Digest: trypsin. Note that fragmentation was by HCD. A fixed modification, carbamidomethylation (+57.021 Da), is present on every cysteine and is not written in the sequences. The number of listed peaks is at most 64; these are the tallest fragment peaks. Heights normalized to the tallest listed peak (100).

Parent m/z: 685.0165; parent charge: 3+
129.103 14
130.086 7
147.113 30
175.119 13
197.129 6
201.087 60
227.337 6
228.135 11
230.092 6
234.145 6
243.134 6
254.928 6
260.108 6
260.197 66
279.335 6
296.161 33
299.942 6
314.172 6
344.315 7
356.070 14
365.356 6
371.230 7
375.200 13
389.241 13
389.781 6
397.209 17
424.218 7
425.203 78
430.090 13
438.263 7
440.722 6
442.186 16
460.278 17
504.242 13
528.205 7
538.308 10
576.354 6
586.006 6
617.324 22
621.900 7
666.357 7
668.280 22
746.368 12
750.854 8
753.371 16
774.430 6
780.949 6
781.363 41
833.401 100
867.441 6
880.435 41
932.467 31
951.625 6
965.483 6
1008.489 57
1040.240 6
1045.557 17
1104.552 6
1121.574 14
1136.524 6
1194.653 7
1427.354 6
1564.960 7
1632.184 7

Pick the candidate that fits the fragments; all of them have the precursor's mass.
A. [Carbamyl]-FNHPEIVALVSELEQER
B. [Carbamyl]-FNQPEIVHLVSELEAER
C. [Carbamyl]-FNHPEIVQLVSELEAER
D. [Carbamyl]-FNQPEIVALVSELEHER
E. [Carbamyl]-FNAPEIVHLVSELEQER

C

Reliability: secure
Assigned peaks:
| m/z | ion |
|---|---|
| 833.401 | y7 |
| 201.087 | internal-EA |
| 1008.489 | b8 |
| 781.363 | b6 |
| 880.435 | b7 |
| 296.161 | internal-LEA-H2O |
| 932.467 | y8 |
| 617.324 | y5 |
| 668.280 | b5 |
| 1045.557 | y9 |
| 753.371 | a6 |
| 442.186 | b3 |
| 1121.574 | b9 |
| 375.200 | y3 |
| 175.119 | y1 |
| 504.242 | y4 |
| 746.368 | y6 |
| 228.135 | internal-VQ |
| 243.134 | internal-EI |
| 440.722 | b7(2+) |
| 314.172 | internal-LEA |
| 1104.552 | b9-NH3 |